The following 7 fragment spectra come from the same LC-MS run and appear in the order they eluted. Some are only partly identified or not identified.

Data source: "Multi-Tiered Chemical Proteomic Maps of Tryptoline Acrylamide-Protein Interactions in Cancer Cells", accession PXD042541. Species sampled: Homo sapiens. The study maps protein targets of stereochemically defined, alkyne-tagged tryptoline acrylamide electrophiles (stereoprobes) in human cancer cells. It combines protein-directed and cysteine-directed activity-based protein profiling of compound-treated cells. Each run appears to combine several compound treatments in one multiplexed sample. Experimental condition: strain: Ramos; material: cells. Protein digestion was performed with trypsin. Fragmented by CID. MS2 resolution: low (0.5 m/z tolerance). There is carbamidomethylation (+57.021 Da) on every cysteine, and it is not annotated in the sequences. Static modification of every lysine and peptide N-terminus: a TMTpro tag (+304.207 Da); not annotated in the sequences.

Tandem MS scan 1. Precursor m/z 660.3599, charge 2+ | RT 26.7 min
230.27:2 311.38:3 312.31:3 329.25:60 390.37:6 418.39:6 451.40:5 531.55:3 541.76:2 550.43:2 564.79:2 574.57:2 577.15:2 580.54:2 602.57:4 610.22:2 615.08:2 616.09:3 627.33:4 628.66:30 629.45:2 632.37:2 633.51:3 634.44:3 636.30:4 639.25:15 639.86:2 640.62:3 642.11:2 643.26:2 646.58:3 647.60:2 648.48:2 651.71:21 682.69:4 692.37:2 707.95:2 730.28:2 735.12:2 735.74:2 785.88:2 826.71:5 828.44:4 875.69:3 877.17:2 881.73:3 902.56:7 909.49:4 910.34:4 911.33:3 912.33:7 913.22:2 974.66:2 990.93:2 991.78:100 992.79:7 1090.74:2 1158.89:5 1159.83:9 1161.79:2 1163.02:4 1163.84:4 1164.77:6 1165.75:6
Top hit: unidentified

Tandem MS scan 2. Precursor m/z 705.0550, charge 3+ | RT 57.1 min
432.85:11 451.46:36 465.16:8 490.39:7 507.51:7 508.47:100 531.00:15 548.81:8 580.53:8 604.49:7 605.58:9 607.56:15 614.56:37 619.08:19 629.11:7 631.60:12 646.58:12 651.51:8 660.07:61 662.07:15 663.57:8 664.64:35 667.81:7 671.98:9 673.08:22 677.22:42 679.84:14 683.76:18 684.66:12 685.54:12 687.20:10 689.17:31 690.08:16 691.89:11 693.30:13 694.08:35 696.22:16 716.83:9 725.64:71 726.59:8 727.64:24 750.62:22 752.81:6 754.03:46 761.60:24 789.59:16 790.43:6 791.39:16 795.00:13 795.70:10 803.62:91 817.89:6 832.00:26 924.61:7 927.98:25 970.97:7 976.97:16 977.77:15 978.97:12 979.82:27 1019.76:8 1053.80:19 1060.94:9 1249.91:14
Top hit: NNIDYEPVHLYK
Match confidence: 0.60
Other possibilities: -
Annotation: 451.46 y1, 490.39 y9^3, 531.00 y6^2, 614.56 y2, 646.58 b3, 677.22 y8^2, 694.08 b9^2, 725.64 y9-18^2, 727.64 y3, 750.62 b10^2, 761.60 b4, 791.39 y10^2, 832.00 b11^2, 924.61 b5, 1053.80 b6, 1060.94 y6, 1249.91 b8

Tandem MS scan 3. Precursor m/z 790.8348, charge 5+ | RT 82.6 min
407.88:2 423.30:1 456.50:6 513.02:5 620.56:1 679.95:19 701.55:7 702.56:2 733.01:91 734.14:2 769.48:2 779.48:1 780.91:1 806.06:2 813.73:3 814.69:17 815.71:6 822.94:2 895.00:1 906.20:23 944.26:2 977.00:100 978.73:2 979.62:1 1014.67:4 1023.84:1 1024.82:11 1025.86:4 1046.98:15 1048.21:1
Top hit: no confident match

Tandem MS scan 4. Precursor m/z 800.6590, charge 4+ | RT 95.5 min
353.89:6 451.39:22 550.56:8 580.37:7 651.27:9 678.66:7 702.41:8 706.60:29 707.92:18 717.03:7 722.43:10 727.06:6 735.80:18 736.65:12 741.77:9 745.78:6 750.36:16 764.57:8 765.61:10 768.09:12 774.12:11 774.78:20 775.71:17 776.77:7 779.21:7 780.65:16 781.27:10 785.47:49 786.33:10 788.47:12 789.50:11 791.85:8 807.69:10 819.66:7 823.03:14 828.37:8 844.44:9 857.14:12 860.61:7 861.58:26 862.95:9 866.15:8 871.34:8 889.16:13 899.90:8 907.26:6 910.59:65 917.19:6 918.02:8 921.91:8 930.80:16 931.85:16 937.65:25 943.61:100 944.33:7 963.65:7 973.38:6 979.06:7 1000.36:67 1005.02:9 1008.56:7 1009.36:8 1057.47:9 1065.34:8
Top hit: no peptide assigned

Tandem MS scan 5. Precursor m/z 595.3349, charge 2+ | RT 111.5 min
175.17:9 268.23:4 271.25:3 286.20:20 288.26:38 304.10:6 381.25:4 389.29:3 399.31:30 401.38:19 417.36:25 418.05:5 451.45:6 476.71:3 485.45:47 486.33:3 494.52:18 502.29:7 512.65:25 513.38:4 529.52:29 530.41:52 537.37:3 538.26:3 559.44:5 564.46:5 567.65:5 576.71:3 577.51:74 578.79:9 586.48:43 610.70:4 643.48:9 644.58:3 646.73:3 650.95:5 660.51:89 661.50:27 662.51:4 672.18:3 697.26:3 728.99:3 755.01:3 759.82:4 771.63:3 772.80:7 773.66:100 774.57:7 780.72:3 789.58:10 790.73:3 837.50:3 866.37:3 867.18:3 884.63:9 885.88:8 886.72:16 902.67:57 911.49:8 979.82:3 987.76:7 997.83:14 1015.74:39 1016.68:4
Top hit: no peptide assigned

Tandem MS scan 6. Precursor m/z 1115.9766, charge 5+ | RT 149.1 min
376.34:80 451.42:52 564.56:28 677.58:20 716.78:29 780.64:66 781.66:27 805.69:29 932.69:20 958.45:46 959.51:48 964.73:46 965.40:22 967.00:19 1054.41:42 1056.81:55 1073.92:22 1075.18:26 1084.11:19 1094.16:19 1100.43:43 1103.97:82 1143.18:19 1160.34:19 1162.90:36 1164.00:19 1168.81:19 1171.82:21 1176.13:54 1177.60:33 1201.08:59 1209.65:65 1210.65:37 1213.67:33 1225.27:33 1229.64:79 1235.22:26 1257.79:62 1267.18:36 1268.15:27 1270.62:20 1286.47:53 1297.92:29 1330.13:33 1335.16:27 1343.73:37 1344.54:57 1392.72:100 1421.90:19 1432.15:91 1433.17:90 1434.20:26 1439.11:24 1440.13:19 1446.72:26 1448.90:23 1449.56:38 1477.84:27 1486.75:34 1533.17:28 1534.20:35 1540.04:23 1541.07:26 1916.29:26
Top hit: no peptide assigned

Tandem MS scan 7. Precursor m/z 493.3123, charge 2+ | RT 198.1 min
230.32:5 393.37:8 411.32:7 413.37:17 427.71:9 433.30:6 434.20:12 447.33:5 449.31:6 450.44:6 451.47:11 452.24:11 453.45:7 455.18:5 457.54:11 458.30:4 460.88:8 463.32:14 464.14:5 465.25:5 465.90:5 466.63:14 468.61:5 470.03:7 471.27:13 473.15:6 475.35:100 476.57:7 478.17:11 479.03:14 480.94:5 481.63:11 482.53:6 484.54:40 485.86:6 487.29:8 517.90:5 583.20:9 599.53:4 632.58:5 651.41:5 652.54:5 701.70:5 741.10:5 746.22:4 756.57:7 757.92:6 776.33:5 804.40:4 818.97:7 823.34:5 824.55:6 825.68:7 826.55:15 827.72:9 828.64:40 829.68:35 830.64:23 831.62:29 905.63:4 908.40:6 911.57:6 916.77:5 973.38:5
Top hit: no reliable match